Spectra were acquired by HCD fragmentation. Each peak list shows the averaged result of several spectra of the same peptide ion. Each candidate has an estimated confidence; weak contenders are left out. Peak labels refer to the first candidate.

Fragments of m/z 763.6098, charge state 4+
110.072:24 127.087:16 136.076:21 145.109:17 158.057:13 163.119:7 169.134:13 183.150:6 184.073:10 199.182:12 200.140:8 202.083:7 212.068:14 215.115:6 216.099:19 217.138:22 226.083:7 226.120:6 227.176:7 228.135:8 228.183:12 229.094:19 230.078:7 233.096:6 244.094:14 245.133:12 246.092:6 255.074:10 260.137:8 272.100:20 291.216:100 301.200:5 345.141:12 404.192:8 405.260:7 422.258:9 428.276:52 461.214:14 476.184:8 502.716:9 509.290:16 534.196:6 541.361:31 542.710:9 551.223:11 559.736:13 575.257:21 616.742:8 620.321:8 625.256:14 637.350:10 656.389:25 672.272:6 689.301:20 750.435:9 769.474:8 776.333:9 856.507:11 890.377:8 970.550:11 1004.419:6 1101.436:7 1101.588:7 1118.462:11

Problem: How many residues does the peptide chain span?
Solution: 24 amino acid residues.

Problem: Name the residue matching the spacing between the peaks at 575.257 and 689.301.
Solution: Measured gap 114.044 versus residue mass 114.043: a match to asparagine (N).

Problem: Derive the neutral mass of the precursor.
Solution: 3050.410 Da, from (m/z − 1.00728) × 4.

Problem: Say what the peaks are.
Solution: 110.072 -> immonium H, 145.109 -> tag ion, 184.073 -> internal SN-H2O, 199.182 -> internal II-CO, 202.083 -> internal SN, 216.099 -> internal TN, 217.138 -> internal MI-CO, 226.083 -> internal NE-H2O, 227.176 -> internal II, 229.094 -> internal NN, 233.096 -> internal MT, 244.094 -> internal NE, 245.133 -> internal MI, 246.092 -> internal NM, 260.137 -> b1, 291.216 -> y1, 345.141 -> internal TNE, 428.276 -> y2, 461.214 -> b3, 476.184 -> internal MTNE, 541.361 -> y3, 575.257 -> b4, 656.389 -> y4, 672.272 -> b5-NH3, 689.301 -> b5, 769.474 -> y5, 776.333 -> b6, 856.507 -> y6, 890.377 -> b7, 970.550 -> y7, 1004.419 -> b8, 1101.436 -> b9-NH3, 1101.588 -> y8, 1118.462 -> b9

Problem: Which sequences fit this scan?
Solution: (+144.10)-DSNNNSNNNMIIMTNEMNSIDLHK(+144.10) (secure)

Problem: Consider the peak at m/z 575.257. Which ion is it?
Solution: m/z 575.257 represents b4, namely the first 4 residues (DSNN), charge 1+.

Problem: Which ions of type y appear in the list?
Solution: y1, y2, y3, y4, y5, y6, y7 and y8.

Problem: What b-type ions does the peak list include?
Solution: b1, b3, b4, b5, b6, b7, b8 and b9.